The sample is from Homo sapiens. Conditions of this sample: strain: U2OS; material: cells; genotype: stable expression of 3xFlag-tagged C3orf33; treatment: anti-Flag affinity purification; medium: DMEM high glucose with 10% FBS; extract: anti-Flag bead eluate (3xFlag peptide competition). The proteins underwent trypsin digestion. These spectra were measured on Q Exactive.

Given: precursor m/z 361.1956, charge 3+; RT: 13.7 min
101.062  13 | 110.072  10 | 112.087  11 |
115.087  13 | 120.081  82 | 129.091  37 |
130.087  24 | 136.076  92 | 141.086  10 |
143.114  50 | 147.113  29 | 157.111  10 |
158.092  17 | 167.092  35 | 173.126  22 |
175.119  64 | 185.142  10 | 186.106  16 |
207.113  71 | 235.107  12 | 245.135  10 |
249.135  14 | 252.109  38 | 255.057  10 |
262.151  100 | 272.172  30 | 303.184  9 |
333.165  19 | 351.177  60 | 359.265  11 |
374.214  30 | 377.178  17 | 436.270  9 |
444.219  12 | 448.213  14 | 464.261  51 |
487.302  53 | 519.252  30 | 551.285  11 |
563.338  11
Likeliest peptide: H[+57.0215]GVIVAADSR (50%); or [+57.0215]-HGVIVAADSR (20%); or another sequence or form (30%)
Observed mass: 1080.565 Da
Ion assignments (first sequence):
  110.072 imm H
  112.087 imm R-NH3
  158.092 y1-NH3
  167.092 a1
  175.119 y1
  252.109 b2
  262.151 y2
  333.165 b3-H2O
  351.177 b3
  377.178 y3
  436.270 a4
  448.213 y4
  464.261 b4
  519.252 y5